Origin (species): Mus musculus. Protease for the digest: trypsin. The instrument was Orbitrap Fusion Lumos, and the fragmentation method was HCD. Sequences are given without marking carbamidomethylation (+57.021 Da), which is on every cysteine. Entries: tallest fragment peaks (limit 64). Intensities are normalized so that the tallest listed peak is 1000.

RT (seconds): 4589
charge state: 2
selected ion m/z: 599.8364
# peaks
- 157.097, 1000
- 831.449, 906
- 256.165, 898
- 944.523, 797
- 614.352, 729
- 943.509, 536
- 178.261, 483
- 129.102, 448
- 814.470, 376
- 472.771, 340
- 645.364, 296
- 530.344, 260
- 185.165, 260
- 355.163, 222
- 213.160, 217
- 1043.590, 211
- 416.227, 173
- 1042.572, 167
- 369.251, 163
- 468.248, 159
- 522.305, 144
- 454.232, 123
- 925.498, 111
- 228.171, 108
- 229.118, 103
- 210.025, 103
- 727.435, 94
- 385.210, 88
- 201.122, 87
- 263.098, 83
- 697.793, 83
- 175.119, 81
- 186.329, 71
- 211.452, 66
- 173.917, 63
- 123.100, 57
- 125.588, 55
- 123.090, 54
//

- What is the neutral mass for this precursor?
  A neutral mass of 1197.658 Da follows from (m/z − 1.00728) × 2.

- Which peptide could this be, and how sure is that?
  1. [Carbamyl]-LVESLPQEIK 0.85

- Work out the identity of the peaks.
  129.102: a1
157.097: b1
201.122: internal SL
228.171: a2
229.118: internal VE
256.165: b2
355.163: internal PQE
385.210: b3
454.232: b4-H2O
468.248: internal LPQE
614.352: y5
727.435: y6
814.470: y7
925.498: y8-H2O
943.509: y8
1042.572: y9